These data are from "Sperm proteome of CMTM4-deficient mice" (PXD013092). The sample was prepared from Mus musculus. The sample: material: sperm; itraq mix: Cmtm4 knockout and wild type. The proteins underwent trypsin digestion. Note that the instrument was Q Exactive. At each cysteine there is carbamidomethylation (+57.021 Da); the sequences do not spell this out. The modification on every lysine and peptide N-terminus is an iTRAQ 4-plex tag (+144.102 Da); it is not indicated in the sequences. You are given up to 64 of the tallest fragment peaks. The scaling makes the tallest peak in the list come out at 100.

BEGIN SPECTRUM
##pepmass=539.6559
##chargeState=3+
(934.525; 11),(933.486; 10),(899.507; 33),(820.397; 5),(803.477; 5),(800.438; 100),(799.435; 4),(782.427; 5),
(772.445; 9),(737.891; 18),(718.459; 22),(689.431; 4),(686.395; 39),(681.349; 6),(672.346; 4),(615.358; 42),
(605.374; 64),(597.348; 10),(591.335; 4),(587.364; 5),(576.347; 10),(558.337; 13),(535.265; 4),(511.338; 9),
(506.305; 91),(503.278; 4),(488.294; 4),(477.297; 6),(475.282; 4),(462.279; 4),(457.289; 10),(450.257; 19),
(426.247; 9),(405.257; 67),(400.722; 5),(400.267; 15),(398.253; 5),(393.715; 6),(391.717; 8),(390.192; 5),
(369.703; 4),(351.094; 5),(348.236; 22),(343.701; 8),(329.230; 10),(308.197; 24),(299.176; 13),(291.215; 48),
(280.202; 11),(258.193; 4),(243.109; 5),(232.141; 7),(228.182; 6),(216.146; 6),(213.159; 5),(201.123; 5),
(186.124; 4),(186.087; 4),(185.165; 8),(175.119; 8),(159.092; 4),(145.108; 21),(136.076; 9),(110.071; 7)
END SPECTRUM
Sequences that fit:
- AIAGTGANVIVTGGK | 99%
Mods: only the fixed ones | Cleavages seen: 14 of 14 | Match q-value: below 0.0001 | Stretches of unproven order: none
Peak annotations:
145.108,whole tag
185.165,int(VI-CO)
186.087,int(AN)
201.123,int(VT)
213.159,int(VI)
216.146,b_1
243.109,int(GAN)
291.215,y_1
329.230,b_2
348.236,y_2
400.267,b_3
405.257,y_3
457.289,b_4
488.294,y_4-H2O
506.305,y_4
558.337,b_5
587.364,y_5-H2O
597.348,b_6-H2O
605.374,y_5
615.358,b_6
686.395,b_7
718.459,y_6
772.445,a_8
782.427,b_8-H2O
800.438,b_8
899.507,b_9